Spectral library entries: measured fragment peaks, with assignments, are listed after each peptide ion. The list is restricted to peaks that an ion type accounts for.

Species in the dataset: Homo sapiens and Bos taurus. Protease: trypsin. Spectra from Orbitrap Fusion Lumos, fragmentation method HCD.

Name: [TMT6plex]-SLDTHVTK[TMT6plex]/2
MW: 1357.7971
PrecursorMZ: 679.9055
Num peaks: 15
110.071 68 H immonium
230.170 999 tag ion
317.203 138 b1
376.276 331 y1
430.286 67 b2
477.324 318 y2
545.313 447 b3
576.392 191 y3
646.361 189 b4
713.451 104 y4
755.425 141 a5
783.420 168 b5
814.498 162 y5
854.492 67 a6
882.489 84 b6
P(correct): 99%

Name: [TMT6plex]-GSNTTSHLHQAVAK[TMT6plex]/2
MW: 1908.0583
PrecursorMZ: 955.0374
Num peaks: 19
230.170 859 tag ion
376.276 613 y1
447.313 696 y2
589.315 189 b4
617.418 272 y4
690.361 387 b5
745.479 260 y5
759.384 196 b6-18
777.396 376 b6
882.536 407 y6
886.459 452 a7
896.441 165 b7-18
914.454 999 b7
946.529 169 precursor-17(2+)
995.621 227 y7
999.543 381 a8
1027.538 367 b8
1028.539 389 b8 iso1
1292.653 151 b10
P(correct): 99%

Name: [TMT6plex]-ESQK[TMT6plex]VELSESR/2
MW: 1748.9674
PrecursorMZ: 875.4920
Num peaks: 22
175.119 221 y1
230.170 999 tag ion
262.151 538 y2
331.218 199 a1
359.213 238 b1
574.303 71 b3
580.340 177 b6(2+)
591.310 179 y5
636.884 96 b7(2+)
696.389 114 y10(2+)
744.920 74 b9(2+)
819.420 68 y7
866.487 121 precursor-18(2+)
866.984 211 precursor-17(2+)
931.562 92 b4
1030.631 92 b5
1159.670 112 b6
1160.674 124 b6 iso1
1176.681 84 y8
1391.767 128 y10
1392.773 217 y10 iso1
1488.832 108 b9
P(correct): 99%